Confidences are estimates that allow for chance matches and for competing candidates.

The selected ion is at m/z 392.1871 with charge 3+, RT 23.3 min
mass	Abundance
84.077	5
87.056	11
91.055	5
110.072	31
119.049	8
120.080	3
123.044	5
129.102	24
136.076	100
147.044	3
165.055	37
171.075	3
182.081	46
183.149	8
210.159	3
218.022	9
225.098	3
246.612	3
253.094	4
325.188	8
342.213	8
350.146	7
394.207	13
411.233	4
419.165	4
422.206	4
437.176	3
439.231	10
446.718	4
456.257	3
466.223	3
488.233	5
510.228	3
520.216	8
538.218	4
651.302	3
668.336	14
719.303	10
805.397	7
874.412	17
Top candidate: KVNNPDHSTY
Confidence: almost certain, 99%
PTMs: none; Molecular formula: C50H75N15O18; Monoisotopic mass: 1173.5415 Da; Precursor mass error: -1.7 ppm; Explained intensity: 65%; Backbone bonds with an ion: 6 of 9; Organism: Homo sapiens; Observed mass: 1173.539 Da; Residues the ladder does not order: K1-N3, P5-D6
Annotated peaks:
y1	182.081
y6	719.303
b3	342.213
b4	456.257
b6	668.336
b7	805.397
b8^2	446.718
b2-H2O	210.159
b3-NH3	325.188
b4-NH3	439.231
b8-H2O	874.412
b9-H2O^2	488.233
internal-HS	225.098
internal-DH	253.094
internal-PDH	350.146
internal-PDHS	437.176
immonium N	87.056
immonium H	110.072
immonium Y	136.076

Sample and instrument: Species of origin: Homo sapiens. Sample conditions: extract: MHC class I immunoprecipitated peptides. The samples were not digested with a protease. Measured on orbitrap.